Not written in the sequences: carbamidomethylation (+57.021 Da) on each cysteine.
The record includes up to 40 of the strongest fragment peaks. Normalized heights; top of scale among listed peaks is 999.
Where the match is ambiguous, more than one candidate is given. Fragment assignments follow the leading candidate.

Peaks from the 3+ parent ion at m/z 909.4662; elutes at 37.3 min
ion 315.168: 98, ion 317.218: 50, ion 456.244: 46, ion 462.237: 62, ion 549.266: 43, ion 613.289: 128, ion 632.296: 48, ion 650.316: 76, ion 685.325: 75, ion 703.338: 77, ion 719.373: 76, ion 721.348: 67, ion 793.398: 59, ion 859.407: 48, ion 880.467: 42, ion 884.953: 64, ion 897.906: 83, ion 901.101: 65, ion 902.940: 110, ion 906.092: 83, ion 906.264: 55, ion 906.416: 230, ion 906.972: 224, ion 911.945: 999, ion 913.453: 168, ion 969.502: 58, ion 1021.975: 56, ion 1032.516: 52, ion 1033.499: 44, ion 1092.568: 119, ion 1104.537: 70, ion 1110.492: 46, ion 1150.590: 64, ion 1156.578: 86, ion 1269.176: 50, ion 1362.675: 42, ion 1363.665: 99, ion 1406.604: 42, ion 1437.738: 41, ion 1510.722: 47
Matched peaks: 1092.57: y21++, 1156.58: y11, 719.37: y14++, 884.95: y17++, 859.41: b9, 1437.74: y14
First choice: SSTGPISQTVLAM(+15.99)PALSPTMSHGNVVK
Confidence: possible, 60%

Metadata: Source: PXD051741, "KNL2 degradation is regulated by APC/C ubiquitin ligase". Material from Arabidopsis thaliana was analysed. The sample: extract: IgG bead affinity purification, in-gel tryptic digest. Digestion enzyme: trypsin. Analysis was carried out on maXis.